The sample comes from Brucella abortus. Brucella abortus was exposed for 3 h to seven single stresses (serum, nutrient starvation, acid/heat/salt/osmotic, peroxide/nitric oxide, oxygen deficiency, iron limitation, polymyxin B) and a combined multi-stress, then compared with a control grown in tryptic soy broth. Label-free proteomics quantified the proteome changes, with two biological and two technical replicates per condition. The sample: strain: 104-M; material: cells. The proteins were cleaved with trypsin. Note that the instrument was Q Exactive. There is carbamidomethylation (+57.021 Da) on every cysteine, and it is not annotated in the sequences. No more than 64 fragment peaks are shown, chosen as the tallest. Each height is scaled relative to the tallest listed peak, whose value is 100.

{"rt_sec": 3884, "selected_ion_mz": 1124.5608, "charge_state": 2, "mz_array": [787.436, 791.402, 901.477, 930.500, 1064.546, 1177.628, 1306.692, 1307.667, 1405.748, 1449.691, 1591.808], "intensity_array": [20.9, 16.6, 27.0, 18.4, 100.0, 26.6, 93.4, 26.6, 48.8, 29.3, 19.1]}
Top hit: AGIADNDWVEIYNSNGAIVAR
ID confidence: fairly confident
Could also be: none in contention
Mods: none; Molecular formula: C98H150N28O33; Calculated mass: 2247.0920 Da; Share of listed intensity explained: 79%; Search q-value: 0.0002; Protein match: nitrate reductase (quinone) (narG, Q577B4); Location: 1130-1150; Species: Brucella abortus; Measured neutral mass: 2247.107 Da
Assignments: {"y(8)": 787.436, "y(9)": 901.477, "y(10)": 1064.546, "y(11)": 1177.628, "y(12)": 1306.692, "y(13)": 1405.748, "y(14)": 1591.808}